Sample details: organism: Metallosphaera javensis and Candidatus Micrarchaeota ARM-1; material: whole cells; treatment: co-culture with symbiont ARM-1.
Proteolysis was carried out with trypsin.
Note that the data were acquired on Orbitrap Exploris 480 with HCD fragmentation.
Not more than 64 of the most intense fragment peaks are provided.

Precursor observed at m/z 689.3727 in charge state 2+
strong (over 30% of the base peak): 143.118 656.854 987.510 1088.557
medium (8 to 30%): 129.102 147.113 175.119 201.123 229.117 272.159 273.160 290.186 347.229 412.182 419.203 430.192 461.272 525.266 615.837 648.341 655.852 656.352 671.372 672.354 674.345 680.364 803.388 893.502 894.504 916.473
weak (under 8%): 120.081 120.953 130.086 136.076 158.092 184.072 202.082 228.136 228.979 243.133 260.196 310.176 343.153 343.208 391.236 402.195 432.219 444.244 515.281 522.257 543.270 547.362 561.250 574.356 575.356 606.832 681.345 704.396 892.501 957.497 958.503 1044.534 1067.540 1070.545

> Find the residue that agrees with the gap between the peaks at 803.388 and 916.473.
It works out to 113.085, which fits leucine or isoleucine (L/I) (residue mass 113.084).

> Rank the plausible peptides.
FK[Methyl]TALEIEQER 0.90

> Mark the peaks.
y9 1088.557, y8 987.510, prec-H2O^2+ 680.364, y1 175.119, y10^2+ 615.837, y6 803.388, y7 916.473, b2 290.186, y5 674.345, b2-NH3 273.160, y3 432.219, y9-H2O 1070.545, b5 575.356, Imm-F 120.081, b6 704.396, b3 391.236, y1-NH3 158.092, y10-H2O^2+ 606.832, a5 547.362, y6^2+ 402.195

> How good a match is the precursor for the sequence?
The expected m/z is 689.3723, making the error +0.6 ppm.